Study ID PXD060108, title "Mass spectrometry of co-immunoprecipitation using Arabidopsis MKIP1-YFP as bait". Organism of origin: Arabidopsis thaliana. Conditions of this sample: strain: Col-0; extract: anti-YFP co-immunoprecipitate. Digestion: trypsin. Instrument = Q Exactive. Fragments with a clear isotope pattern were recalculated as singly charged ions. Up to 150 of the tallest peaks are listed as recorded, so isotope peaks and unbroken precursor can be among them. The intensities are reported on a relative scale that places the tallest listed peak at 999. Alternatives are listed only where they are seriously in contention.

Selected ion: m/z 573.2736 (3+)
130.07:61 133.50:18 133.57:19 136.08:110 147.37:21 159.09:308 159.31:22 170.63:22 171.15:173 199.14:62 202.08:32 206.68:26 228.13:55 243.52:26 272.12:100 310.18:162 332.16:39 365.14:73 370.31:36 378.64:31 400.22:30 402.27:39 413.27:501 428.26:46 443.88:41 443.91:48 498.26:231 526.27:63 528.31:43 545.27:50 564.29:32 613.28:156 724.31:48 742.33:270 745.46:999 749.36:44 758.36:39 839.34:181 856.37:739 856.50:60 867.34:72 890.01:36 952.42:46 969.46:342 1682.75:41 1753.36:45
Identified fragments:
310.18 y2 +YK
498.26 y4 +ST
613.28 y5 +D
742.33 y6 +E
856.37 y7 +N
969.46 y8 +L
199.14 b2 +VV
400.22 b4 +NS
749.36 b6 +YW
724.31 y6-H2O
839.34 y7-NH3
952.42 y8-NH3
545.27 b5-H2O
171.15 a2
202.08 int. NS
228.13 int. LN
365.14 int. NSY
136.08 imm Y
159.09 imm W
Shortlist:
#1 VVNSYWLNEDSTYK [99%]
Measured neutral mass: 1716.799 Da | Residues the ladder does not order: N3-S4, Y5-W6, S11-T12, Y13-K14